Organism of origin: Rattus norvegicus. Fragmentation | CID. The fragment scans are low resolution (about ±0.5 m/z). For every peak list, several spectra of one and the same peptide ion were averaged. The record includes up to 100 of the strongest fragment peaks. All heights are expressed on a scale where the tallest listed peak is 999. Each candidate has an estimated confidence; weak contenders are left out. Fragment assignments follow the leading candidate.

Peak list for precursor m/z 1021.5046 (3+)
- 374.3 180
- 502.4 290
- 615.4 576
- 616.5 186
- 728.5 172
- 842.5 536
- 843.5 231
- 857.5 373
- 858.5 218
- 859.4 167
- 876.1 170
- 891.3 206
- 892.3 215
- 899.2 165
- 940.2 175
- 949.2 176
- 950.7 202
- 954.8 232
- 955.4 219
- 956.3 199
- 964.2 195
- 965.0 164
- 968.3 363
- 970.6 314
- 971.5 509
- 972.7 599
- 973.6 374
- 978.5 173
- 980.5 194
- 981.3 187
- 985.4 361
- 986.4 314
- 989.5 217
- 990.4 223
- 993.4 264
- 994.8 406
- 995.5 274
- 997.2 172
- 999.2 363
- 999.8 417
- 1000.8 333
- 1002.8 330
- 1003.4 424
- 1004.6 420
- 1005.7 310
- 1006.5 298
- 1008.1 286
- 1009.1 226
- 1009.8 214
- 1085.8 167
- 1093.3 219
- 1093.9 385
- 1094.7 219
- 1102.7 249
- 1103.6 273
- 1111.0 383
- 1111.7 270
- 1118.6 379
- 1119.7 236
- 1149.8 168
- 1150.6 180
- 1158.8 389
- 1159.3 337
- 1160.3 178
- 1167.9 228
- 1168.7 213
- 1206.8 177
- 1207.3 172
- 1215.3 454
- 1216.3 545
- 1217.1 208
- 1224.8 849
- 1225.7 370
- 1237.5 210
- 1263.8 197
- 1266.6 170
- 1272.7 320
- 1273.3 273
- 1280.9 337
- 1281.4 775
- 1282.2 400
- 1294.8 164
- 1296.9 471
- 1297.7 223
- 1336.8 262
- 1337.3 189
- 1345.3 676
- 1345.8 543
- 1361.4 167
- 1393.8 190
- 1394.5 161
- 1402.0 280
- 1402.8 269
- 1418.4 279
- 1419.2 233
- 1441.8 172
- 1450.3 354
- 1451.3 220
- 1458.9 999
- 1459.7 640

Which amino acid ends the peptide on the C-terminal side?
Lysine, K.

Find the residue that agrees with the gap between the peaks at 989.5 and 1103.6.
The gap is 114.1, which matches asparagine (N), residue mass 114.0.

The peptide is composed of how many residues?
24 residues long.

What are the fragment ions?
b23++ at 1458.9 | b19++ at 1224.8 | b20++ at 1281.4 | b21++ at 1345.3 | y5 at 615.4 | y7 at 842.5 | y8 at 971.5 | y20++ at 1296.9 | y19++ at 1215.3 | y18++ at 1158.8 | y17++ at 1093.9 | b17++ at 1111.0 | y9 at 1118.6 | y4 at 502.4 | y22++ at 1418.4 | b9 at 1103.6 | y9 M+1 at 1119.7 | y7 M+1 at 843.5 | b8 at 989.5 | b14++ at 891.3 | y15++ at 980.5 | y5 M+1 at 616.5 | y3 at 374.3 | y6 at 728.5 | b10 at 1266.6 | y21++ at 1361.4 | y14++ at 899.2

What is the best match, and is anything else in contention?
LNNEYLELNYKEEEYFENIIQNLK, confident

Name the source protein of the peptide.
Neprilysin (Mme, P07861), residues 493 to 516.

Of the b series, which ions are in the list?
b8, b9, b10, b14, b17, b19, b20, b21 and b23.